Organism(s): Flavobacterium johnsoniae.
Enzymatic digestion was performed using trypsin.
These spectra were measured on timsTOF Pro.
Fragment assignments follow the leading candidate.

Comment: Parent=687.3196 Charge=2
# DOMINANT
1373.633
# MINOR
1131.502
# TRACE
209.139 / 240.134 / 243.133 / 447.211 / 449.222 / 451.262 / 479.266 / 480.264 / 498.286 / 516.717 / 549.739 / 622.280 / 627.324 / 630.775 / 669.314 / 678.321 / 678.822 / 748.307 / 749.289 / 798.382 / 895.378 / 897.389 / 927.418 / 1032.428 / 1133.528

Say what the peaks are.
prec 1373.633, y10 1131.502, y9^2 516.717, y8 895.378, y7 748.307, y9 1032.428, b2 243.133, b4 479.266, b7 798.382, a4 451.262, b8 927.418, y11^2 630.775, prec-18^2+i 678.822, prec-18^2 678.321, b10^2 549.739

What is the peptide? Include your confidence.
IEVHFGDENGEK
Probability: 99%

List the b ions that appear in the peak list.
b2, b4, b7, b8 and b10.